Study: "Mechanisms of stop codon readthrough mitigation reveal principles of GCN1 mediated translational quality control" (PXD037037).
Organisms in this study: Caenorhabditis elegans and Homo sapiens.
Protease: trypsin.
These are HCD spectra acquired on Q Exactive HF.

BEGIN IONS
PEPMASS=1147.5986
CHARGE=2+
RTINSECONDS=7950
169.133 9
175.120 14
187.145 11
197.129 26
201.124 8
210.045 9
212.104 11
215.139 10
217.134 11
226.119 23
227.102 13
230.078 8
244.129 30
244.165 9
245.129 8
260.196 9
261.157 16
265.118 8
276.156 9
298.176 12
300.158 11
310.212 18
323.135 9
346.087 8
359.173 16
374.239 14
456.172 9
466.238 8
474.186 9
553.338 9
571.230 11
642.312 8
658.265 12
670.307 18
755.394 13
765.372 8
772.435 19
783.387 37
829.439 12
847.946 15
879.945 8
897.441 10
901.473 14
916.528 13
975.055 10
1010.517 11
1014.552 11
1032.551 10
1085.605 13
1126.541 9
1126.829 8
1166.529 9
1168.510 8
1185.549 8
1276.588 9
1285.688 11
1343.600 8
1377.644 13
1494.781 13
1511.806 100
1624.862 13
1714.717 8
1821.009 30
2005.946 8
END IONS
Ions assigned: 1511.81 is y(14), 783.39 is b(7), 244.13 is y(2)-17, 1821.01 is y(17), 197.13 is int(PV), 772.44 is y(7), 310.21 is int(PVL), 670.31 is b(6), 261.16 is y(2), 374.24 is y(3), 901.47 is y(8), 1494.78 is y(14)-17, 1624.86 is y(15), 1085.61 is y(10), 227.10 is int(PE), 755.39 is y(7)-17, 1014.55 is y(9), 571.23 is b(5), 1285.69 is y(12), 300.16 is int(LEG), 975.06 is y(18)^2, 1032.55 is y(19)^2, 456.17 is b(4)-18, 169.13 is int(PV-28), 474.19 is b(4), 346.09 is b(3), 765.37 is b(7)-18, 201.12 is int(SL), 642.31 is a(6)
Peptide: DDDKPVLPESLALEGNVQLNK (confidence 0.99)
Modifications: none
Mass error: +1.1 ppm
Explained intensity: 58%
Bonds covered: 13 of 20
Source protein: Guanine nucleotide-binding protein-like 3 homolog (nst-1, Q21086)
Stretches of unproven order: P8-E9, S10-L11, G15-Q18, N20-K21